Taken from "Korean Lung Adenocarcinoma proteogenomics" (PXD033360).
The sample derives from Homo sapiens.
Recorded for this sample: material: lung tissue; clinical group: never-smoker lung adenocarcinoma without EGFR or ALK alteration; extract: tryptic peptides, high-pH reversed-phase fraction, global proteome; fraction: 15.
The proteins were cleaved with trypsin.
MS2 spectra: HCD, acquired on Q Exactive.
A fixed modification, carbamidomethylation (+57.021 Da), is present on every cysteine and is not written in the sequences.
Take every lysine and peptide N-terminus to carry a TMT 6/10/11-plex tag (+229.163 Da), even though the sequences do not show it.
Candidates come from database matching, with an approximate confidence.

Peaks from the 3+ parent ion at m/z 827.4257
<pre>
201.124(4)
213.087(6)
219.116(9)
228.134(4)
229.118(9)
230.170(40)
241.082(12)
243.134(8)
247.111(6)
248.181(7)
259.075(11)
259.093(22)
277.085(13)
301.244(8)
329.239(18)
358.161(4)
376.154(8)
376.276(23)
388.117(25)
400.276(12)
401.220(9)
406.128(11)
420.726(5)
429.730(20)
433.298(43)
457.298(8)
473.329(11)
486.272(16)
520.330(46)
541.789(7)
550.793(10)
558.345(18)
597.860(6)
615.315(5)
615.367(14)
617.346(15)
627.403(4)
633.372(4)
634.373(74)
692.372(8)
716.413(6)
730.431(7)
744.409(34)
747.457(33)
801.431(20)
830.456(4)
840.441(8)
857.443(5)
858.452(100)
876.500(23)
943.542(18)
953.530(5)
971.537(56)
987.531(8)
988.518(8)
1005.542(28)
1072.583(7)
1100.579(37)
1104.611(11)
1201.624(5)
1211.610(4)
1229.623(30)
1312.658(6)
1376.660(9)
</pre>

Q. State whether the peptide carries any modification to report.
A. Yes. Modification list: oxidation on M12.

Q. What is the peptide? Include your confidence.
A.
- VAGTGEGGLEEM[Oxidation]VEELNSGK (prob. 0.99)

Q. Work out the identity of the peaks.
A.
int(VE-CO) 201.124
int(M[Oxidation]V-CO) 219.116
int(LN) 228.134
int(VE) 229.118
whole tag 230.170
int(EE-H2O) 241.082
int(LE) 243.134
int(M[Oxidation]V) 247.111
int(EM[Oxidation]-H2O) 259.075
int(EE) 259.093
int(EM[Oxidation]) 277.085
a1 301.244
b1 329.239
int(VEE) 358.161
int(EM[Oxidation]V) 376.154
y1 376.276
int(EEM[Oxidation]-H2O) 388.117
b2 400.276
int(EEM[Oxidation]) 406.128
y2 433.298
b3 457.298
y3 520.330
b4 558.345
b5 615.367
y4-NH3 617.346
y4 634.373
a6 716.413
y5-NH3 730.431
b6 744.409
y5 747.457
b7 801.431
a8 830.456
b8-H2O 840.441
b8 858.452
y6 876.500
a9 943.542
b9-H2O 953.530
b9 971.537
y7-H2O 987.531
y7-NH3 988.518
y7 1005.542
a10 1072.583
b10 1100.579
y8 1104.611
a11 1201.624
b11-H2O 1211.610
b11 1229.623
b12-CH4SO 1312.658
b12 1376.660

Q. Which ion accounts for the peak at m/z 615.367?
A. Peak at m/z 615.367, assigned b5: the first 5 residues (VAGTG), charge 1+.

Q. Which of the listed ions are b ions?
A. b1, b2, b3, b4, b5, b6, b7, b8, b9, b10, b11 and b12.

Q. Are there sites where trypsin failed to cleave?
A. No missed cleavages.

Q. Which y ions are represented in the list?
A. y1, y2, y3, y4, y5, y6, y7 and y8.